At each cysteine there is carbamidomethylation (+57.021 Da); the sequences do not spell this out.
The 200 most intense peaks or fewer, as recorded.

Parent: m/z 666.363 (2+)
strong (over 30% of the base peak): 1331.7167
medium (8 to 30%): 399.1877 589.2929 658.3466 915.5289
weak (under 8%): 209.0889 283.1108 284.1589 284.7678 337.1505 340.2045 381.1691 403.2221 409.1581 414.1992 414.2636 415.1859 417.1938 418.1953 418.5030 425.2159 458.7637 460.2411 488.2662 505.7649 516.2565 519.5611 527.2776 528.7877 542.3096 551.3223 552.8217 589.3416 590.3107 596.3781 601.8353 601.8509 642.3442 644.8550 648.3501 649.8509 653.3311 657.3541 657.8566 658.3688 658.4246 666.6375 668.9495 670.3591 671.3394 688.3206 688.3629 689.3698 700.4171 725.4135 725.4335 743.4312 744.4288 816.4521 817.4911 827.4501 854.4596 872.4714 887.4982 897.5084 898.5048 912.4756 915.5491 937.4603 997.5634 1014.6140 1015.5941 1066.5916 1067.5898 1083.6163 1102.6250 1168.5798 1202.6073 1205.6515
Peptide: ETSVVKVEGQQK
Est. probability: 0.99
Modifications: none; Formula: C56H98N16O21; Monoisotopic mass: 1330.7092 Da; Protein: TonB-linked outer membrane protein, SusC/RagA family (SAMN05444388_102376, A0A1M5J463); Position in protein: 77-88; Precursor neutral mass: 1330.711 Da; Specificity: one end was not made by the enzyme; Residues the ladder does not order: Q10-K12
Identified fragments: 399.1877: b4-H2O, 403.2221: y3, 414.1992: int VEGQ, 417.1938: b4, 418.1953: b4 iso1, 516.2565: b5, 542.3096: y10-H2O²⁺, 551.3223: y10²⁺, 589.2929: y5, 601.8353: y11²⁺, 657.3541: precursor-H2O²⁺, 657.8566: precursor-H2O²⁺ iso1, 670.3591: y6-H2O, 671.3394: y6-NH3, 688.3629: y6, 689.3698: y6 iso1, 725.4135: b7-H2O, 743.4312: b7, 816.4521: y7, 854.4596: b8-H2O, 872.4714: b8, 897.5084: y8-H2O, 898.5048: y8-NH3, 912.4756: b9-NH3, 915.5289: y8, 997.5634: y9-NH3, 1014.6140: y9, 1083.6163: y10-H2O, 1168.5798: b11-NH3, 1331.7167: precursor

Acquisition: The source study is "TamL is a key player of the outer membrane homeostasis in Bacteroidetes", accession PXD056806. The sample under study is from Flavobacterium johnsoniae. Sample details: medium: CYE medium. Enzyme: trypsin. Spectra from timsTOF Pro.